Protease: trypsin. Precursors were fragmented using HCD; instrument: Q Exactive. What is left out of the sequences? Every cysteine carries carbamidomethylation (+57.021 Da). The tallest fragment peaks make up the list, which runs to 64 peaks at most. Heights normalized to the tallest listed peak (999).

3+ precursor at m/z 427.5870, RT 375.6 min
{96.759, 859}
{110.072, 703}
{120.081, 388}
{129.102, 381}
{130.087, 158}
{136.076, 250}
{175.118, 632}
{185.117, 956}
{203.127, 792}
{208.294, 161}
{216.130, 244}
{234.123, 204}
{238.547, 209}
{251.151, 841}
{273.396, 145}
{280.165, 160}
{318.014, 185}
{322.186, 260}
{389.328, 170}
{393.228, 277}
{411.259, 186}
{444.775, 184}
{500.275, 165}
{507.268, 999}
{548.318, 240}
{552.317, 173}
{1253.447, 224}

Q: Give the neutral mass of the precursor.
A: 1279.739 Da, from (m/z − 1.00728) × 3.

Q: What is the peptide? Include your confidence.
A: {"IHPTVIINAFR": "99%"}

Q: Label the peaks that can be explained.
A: Imm-H at 110.072 | Imm-F at 120.081 | y1 at 175.118 | b2 at 251.151 | y2 at 322.186 | y3 at 393.228 | int. PTVI at 411.259 | b8²⁺ at 444.775 | y4 at 507.268 | b5 at 548.318

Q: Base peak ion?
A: m/z 507.268 represents y4, namely the last 4 residues (NAFR), charge 1+.